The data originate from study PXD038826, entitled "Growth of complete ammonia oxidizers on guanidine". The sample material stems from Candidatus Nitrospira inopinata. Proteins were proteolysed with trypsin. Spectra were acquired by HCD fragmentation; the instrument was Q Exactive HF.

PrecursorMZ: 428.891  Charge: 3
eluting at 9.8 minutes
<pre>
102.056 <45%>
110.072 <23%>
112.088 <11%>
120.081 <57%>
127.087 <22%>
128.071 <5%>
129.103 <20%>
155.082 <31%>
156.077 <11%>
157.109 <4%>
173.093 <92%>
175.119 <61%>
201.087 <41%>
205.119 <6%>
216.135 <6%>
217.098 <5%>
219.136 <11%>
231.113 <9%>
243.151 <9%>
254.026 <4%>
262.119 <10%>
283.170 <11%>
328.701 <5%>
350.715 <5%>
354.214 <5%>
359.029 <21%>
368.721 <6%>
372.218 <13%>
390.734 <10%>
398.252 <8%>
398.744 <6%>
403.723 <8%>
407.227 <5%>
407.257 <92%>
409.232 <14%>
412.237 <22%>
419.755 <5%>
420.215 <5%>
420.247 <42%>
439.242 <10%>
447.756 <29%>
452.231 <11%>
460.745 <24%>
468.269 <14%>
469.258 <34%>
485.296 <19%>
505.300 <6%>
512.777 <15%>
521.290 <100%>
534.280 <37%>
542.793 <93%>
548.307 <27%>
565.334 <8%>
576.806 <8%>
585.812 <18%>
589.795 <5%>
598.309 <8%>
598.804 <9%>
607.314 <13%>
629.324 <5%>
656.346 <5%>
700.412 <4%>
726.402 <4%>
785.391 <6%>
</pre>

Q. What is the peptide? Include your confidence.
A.
- AEFNSK[Carbamyl]PHRR | fairly high, 90%

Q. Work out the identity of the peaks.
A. {"175.119": "y1", "565.334": "y4", "283.170": "y4²⁺", "368.721": "y5²⁺", "412.237": "y6²⁺", "469.258": "y7²⁺", "542.793": "y8²⁺", "607.314": "y9²⁺", "201.087": "b2", "157.109": "y1-H2O", "548.307": "y4-NH3", "403.723": "y6-NH3²⁺", "460.745": "y7-NH3²⁺", "534.280": "y8-NH3²⁺", "598.309": "y9-H2O²⁺", "598.804": "y9-NH3²⁺", "173.093": "a2", "262.119": "internal-FN", "102.056": "E immonium", "110.072": "H immonium", "112.088": "R-NH3 immonium", "120.081": "F immonium"}

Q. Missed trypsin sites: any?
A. The chain stayed uncut after R9, which makes 1.